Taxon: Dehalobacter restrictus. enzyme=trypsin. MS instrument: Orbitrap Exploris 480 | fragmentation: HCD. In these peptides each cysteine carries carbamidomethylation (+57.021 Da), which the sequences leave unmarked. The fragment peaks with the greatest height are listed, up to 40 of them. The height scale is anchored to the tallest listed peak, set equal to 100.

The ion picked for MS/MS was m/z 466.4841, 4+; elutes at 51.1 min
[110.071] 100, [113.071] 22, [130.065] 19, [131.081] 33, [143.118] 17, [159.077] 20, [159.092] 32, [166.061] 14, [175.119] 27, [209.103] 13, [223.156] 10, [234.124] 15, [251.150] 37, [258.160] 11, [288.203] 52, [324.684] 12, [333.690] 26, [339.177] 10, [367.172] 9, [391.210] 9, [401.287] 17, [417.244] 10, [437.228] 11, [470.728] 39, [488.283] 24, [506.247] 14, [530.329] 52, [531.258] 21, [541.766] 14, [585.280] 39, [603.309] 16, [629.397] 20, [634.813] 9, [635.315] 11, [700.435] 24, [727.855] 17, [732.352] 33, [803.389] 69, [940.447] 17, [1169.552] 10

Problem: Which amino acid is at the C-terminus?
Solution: R, arginine.

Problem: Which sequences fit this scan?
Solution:
- GTLHWVSAAHAEDAEIR, 99%

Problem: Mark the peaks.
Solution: {"immonium H": 110.071, "a2+": 131.081, "b2+": 159.077, "immonium W": 159.092, "y1+": 175.119, "AH internal": 209.103, "LH-CO internal": 223.156, "LH internal": 251.150, "y2+": 288.203, "SAAH internal": 367.172, "y3+": 417.244, "LHW internal": 437.228, "y8++": 470.728, "y4+": 488.283, "y9++": 506.247, "y14+++": 531.258, "y10++": 541.766, "y11++": 585.280, "y5+": 603.309, "y12++": 634.813, "y12++ isotope": 635.315, "y13++": 727.855, "y6+": 732.352, "y7+": 803.389, "y8+": 940.447, "y11+": 1169.552}
Probable co-eluting peptide: ETAVEIIR, charge 2, m/z 465.77; its peaks: y3+ 401.287, y4+ 530.329, y5+ 629.397, y6+ 700.435